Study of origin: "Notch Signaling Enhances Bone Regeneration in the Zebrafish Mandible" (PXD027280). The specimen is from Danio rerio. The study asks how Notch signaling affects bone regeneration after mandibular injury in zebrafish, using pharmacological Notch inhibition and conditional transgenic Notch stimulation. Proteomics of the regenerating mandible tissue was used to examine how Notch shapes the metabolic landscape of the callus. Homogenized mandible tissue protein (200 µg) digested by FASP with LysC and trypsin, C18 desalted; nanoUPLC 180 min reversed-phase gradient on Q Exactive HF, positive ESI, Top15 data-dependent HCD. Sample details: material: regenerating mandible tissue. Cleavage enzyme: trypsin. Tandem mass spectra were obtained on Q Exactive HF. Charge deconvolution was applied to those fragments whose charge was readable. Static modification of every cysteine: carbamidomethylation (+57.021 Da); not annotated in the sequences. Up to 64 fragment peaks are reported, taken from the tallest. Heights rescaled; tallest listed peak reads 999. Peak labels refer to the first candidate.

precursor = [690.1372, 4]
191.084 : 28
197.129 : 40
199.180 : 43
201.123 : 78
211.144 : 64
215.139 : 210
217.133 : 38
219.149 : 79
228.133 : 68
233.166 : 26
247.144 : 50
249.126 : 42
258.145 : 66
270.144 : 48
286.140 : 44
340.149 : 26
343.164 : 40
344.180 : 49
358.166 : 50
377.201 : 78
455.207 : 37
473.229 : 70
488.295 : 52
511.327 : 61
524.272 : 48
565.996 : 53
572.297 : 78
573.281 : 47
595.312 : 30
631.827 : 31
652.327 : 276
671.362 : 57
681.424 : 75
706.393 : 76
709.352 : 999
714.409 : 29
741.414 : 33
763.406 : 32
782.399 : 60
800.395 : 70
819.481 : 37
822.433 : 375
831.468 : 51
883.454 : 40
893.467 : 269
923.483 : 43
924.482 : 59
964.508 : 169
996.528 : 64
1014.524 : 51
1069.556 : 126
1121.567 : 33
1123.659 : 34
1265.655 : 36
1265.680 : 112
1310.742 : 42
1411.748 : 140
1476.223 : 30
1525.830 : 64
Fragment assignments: y3 at 377.201 | y4 at 524.272 | y5 at 595.312 | y6 at 652.327 | y7 at 709.352 | y8 at 822.433 | y9 at 893.467 | y10 at 964.508 | b2 at 215.139 | b3 at 344.180 | b4 at 473.229 | b5 at 572.297 | b6 at 671.362 | b7 at 800.395 | b9 at 1014.524 | b13 at 1411.748 | b13^2 at 706.393 | b15^2 at 819.481 | y2-H2O at 258.145 | b2-H2O at 197.129 | b4-H2O at 455.207 | b7-H2O at 782.399 | b8-H2O at 883.454 | b9-H2O at 996.528 | int(GVA) at 228.133 | int(FT) at 249.126 | int(PTA) at 270.144
Putative IDs:
1. TLEEVVETIKPTAIIGVAAIGGAFTEK - 99%
Mods: none | Formula: C125H209N29O40 | Matched intensity: 69% | Bond coverage: 17 of 26 | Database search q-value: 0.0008 | Species: Danio rerio | Order taken from the database: T1-L2, T8-I9, K10-A13, G16-V17, T25-K27